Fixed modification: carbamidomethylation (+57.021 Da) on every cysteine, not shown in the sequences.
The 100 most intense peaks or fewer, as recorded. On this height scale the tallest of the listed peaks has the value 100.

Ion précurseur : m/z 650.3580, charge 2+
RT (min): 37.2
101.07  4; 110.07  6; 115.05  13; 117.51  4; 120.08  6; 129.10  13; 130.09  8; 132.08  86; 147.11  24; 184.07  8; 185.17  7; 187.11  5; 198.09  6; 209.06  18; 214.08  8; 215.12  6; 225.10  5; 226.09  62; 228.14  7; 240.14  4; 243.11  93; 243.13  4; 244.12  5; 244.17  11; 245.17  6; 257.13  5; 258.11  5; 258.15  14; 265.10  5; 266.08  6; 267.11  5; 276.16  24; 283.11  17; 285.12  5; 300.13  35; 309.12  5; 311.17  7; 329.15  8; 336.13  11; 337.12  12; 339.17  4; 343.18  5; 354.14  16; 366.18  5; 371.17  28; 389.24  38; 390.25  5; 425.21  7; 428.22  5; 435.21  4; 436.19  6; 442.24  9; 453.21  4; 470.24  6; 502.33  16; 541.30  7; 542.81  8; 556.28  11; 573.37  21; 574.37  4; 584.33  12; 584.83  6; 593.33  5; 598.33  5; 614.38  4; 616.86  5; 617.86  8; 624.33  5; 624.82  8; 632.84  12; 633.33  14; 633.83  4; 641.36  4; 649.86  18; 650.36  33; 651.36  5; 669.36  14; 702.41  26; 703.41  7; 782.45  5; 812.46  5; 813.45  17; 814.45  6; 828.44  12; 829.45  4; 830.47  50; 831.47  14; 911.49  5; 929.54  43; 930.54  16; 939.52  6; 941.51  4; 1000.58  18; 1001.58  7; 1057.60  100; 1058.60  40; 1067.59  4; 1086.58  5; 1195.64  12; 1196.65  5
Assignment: NQGAVQEAIIEK
ID confidence: 99%
Elemental formula: C55H94N16O20; Matched intensity: 63%; Cleavages seen: 11 of 11; Organism: Carnobacterium divergens; Measured neutral mass: 1298.701 Da
Marked peaks: 147.11 (y1), 276.16 (y2), 389.24 (y3), 502.33 (y4), 573.37 (y5), 702.41 (y6), 830.47 (y7), 929.54 (y8), 1000.58 (y9), 1057.60 (y10), 593.33 (y11 2+), 243.11 (b2), 300.13 (b3), 371.17 (b4), 470.24 (b5), 129.10 (y1-H2O), 130.09 (y1-NH3), 258.15 (y2-H2O), 812.46 (y7-H2O), 813.45 (y7-NH3), 584.33 (y11-H2O 2+), 225.10 (b2-H2O), 226.09 (b2-NH3), 283.11 (b3-NH3), 354.14 (b4-NH3), 453.21 (b5-NH3), 215.12 (a2), 343.18 (a4), 228.14 (int VQ), 257.13 (int QGA), 258.11 (int QE), 329.15 (int QEA), 428.22 (int AVQE), 442.24 (int QEAI), 101.07 (imm. Q), 244.12 (b2 isotope), 390.25 (y3 isotope), 574.37 (y5 isotope), 584.83 (y11-H2O 2+ isotope), 703.41 (y6 isotope), 814.45 (y7-NH3 isotope), 831.47 (y7 isotope), 930.54 (y8 isotope), 1001.58 (y9 isotope), 1058.60 (y10 isotope)

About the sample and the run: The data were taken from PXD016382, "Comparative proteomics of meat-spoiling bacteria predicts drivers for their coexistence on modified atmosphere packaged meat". Experimental condition: material: bacterial cells; medium: meat simulation medium; time: exponential growth phase. Digested with trypsin. Fragmentation by HCD; spectra measured on Q Exactive HF-X.